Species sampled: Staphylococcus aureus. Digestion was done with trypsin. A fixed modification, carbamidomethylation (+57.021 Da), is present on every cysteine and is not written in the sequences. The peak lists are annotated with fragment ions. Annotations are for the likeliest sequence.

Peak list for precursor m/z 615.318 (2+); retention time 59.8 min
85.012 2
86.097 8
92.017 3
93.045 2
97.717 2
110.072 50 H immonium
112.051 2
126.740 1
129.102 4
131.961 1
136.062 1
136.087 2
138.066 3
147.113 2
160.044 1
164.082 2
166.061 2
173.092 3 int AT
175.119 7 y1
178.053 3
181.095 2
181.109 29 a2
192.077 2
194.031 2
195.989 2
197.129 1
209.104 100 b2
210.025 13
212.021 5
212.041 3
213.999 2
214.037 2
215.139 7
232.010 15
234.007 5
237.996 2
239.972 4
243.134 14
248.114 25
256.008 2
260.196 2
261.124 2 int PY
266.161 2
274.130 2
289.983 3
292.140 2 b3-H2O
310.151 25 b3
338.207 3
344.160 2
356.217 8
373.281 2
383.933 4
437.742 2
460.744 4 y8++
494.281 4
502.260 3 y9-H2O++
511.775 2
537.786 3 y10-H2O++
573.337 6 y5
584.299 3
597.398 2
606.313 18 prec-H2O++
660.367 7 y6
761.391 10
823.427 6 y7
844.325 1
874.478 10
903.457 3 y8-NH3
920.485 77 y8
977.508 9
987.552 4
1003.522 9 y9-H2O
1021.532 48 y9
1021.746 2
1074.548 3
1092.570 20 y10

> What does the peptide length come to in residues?
Residues: 11.

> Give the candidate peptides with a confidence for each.
HATPYSPTTVR, probability 0.99

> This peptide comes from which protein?
L-lactate dehydrogenase 1 (ldh1, P65255), residues 53 to 63.